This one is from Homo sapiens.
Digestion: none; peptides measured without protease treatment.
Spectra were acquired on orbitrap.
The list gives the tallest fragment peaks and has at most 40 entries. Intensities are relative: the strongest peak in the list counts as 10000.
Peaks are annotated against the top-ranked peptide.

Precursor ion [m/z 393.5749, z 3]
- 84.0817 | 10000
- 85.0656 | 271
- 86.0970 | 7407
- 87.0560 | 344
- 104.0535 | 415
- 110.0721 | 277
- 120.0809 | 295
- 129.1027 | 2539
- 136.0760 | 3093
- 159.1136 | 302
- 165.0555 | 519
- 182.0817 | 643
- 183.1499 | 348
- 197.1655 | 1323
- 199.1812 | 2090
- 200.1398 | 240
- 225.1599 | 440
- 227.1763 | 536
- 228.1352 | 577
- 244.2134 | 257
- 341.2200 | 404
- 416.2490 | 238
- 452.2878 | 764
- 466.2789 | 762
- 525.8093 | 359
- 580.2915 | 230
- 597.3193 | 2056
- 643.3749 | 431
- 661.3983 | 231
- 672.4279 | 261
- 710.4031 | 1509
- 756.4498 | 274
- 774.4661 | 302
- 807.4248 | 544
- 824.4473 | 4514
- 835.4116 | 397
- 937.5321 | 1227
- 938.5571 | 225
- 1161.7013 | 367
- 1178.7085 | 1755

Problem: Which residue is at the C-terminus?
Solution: That is tyrosine (Y).

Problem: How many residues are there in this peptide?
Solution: The peptide has 9 residues.

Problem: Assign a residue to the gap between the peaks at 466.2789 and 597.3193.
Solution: That is a gap of 131.0404, so it matches methionine (M) (residue mass 131.0405).

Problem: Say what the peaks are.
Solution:
immonium K-NH3: 84.0817
immonium L/I: 86.0970
y6: 824.4473
immonium Y: 136.0760
internal II-CO: 199.1812
y4: 597.3193
prec: 1178.7085
y5: 710.4031
y7: 937.5321
b4-NH3: 452.2878
y3: 466.2789
y1: 182.0817
internal IN: 228.1352
y6-NH3: 807.4248
internal II: 227.1763
b2-NH3: 225.1599
immonium M: 104.0535
internal IIN: 341.2200
y8^2: 525.8093
immonium N: 87.0560
internal IN-CO: 200.1398
y4-NH3: 580.2915

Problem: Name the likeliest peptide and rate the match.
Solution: {"KIINLMRKY": "99%"}

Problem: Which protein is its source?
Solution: Lysosomal acid lipase/cholesteryl ester hydrolase (LIPA, P38571), residues 390 to 398.